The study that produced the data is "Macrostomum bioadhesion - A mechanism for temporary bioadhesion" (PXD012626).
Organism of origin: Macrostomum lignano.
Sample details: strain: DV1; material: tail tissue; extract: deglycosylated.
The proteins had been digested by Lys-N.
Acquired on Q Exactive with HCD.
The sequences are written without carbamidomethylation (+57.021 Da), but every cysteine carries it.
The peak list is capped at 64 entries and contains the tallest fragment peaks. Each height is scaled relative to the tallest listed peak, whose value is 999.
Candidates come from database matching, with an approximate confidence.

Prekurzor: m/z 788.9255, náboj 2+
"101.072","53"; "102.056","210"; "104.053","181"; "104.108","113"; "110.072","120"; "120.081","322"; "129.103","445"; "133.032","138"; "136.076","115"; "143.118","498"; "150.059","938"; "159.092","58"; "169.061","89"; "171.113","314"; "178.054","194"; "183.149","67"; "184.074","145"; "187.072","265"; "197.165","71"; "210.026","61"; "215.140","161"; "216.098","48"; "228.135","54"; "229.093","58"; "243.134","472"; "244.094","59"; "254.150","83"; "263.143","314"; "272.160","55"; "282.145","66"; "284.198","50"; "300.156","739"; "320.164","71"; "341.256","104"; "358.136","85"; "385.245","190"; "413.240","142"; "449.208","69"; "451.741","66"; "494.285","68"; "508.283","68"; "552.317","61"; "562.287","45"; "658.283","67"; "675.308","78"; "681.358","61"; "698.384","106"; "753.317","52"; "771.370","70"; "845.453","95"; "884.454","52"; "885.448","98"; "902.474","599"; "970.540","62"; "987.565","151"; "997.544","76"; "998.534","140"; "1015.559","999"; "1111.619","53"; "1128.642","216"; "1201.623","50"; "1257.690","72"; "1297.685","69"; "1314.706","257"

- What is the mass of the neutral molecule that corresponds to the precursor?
  Result 1575.836 Da; calc: (m/z − 1.00728) × 2.

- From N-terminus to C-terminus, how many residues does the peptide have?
  Peptide length = 14 residues.

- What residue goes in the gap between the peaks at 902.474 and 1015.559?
  A residue mass of 113.084, that of leucine or isoleucine (L/I), matches the observed gap of 113.085.

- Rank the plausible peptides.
  KVINNEFGILEGLM - confident

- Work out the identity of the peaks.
  150.059,y1 +M
263.143,y2 +L
320.164,y3 +G
449.208,y4 +E
562.287,y5 +L
341.256,b3 +KVI
698.384,b6 +NNE
845.453,b7 +F
902.474,b8 +G
451.741,b8^2
1015.559,b9 +I
508.283,b9^2
1128.642,b10 +L
1257.690,b11 +E
1314.706,b12 +G
552.317,b5-NH3
681.358,b6-NH3
885.448,b8-NH3
997.544,b9-H2O
998.534,b9-NH3
1111.619,b10-NH3
1297.685,b12-NH3
987.565,a9
143.118,int. GI-CO
169.061,int. EG-H2O
171.113,int. GI
187.072,int. EG
215.140,int. LE-CO
216.098,int. NE-CO
228.135,int. IN
229.093,int. NN
243.134,int. LE
244.094,int. NE
282.145,int. LEG-H2O
284.198,int. GIL
300.156,int. LEG
358.136,int. NNE
413.240,int. GILE
102.056,immonium E
104.053,immonium M
120.081,immonium F

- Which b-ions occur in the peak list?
  b3, b6, b7, b8, b9, b10, b11 and b12.

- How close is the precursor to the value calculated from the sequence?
  We calculate m/z 788.9238, so the error is +2.1 ppm.

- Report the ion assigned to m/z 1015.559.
  m/z 1015.559: b9, the first 9 residues (KVINNEFGI), charge 1+.

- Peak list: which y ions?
  y1, y2, y3, y4 and y5.